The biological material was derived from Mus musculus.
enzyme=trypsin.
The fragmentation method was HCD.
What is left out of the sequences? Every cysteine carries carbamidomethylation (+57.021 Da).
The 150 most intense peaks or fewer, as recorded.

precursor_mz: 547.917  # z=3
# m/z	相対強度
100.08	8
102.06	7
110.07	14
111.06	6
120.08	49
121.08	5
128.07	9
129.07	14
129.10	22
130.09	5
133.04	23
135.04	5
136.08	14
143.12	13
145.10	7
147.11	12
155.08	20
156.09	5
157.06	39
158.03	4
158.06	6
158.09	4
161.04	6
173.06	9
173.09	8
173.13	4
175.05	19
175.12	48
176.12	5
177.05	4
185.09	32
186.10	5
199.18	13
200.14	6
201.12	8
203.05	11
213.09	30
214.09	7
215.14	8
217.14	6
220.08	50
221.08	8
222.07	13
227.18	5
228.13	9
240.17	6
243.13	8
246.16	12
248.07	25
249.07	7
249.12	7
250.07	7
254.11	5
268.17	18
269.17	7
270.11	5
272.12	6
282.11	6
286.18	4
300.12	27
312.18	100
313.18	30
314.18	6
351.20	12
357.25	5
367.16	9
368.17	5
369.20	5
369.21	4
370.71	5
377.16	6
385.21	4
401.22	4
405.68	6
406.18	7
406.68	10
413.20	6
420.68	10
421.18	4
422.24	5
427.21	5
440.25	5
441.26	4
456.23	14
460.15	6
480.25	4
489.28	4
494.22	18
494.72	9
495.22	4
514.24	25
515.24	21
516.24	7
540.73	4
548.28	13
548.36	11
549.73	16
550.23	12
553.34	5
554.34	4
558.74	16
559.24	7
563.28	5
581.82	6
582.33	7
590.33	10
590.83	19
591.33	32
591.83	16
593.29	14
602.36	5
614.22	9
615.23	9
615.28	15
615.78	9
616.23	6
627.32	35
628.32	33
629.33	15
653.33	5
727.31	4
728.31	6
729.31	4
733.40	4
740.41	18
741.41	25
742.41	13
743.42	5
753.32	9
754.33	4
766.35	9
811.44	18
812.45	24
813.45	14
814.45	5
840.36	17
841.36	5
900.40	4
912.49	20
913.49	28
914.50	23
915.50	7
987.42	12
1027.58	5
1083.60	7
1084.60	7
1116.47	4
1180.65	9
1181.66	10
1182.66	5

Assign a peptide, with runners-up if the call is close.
{"[Formyl]-VGDLLEFSCHSGHR": "high, 85%", "anything else": "very low, 15%"}

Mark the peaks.
100.08 [a1]; 102.06 [immonium E]; 110.07 [immonium H]; 120.08 [immonium F]; 121.08 [immonium F M+1]; 128.07 [b1]; 133.04 [immonium C(cam)]; 158.09 [y1-NH3]; 175.12 [y1]; 176.12 [y1 M+1]; 185.09 [b2]; 186.10 [b2 M+1]; 272.12 [a3]; 282.11 [b3-H2O]; 300.12 [b3]; 312.18 [y2]; 313.18 [y2 M+1]; 314.18 [y2 M+2]; 369.20 [y3]; 377.16 [y6^2]; 385.21 [a4]; 413.20 [b4]; 420.68 [y7^2]; 421.18 [y7^2 M+1]; 456.23 [y4]; 494.22 [y8^2]; 494.72 [y8^2 M+1]; 495.22 [y8^2 M+2]; 549.73 [y9-H2O^2]; 550.23 [y9-H2O^2 M+1]; 558.74 [y9^2]; 559.24 [y9^2 M+1]; 593.29 [y5]; 615.28 [y10^2]; 615.78 [y10^2 M+1]; 753.32 [y6]; 754.33 [y6 M+1]; 840.36 [y7]; 841.36 [y7 M+1]; 987.42 [y8]; 1116.47 [y9]